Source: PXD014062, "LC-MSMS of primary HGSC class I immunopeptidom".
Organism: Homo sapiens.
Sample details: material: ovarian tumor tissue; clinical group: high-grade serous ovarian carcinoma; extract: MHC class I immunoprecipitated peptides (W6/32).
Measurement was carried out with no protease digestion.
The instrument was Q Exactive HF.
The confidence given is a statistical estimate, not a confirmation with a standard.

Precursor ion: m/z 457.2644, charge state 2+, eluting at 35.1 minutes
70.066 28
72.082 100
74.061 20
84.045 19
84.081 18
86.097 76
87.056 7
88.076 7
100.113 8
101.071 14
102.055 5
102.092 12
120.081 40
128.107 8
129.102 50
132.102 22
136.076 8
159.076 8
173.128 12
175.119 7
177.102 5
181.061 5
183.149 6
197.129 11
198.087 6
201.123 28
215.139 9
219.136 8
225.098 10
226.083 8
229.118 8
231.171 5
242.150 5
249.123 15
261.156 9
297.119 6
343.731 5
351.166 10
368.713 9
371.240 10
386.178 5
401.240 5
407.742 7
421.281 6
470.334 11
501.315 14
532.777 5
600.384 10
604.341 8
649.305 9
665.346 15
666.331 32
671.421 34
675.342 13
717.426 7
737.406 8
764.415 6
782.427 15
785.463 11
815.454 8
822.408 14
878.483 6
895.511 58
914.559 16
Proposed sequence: QNAVRNVL [99%]
Modified residues: none
Calculated mass: 912.5141 Da
Mass error: +0.1 ppm
Protein match: Cleavage and polyadenylation specificity factor subunit 1 (CPSF1, Q10570)
Position in protein: 1392-1399
Taxon: Homo sapiens
Observed mass: 912.514 Da
Interpreted peaks:
ion	m/z
imm(V)	72.082
imm(Q-NH3)	84.045
imm(L/I)	86.097
imm(N)	87.056
a1	101.071
y1	132.102
b2-H2O	225.098
b2-NH3	226.083
y2	231.171
b3-NH3	297.119
y4	501.315
y5	600.384
b6-H2O	665.346
b6-NH3	666.331
y6	671.421
b7-H2O	764.415
b7	782.427
y7	785.463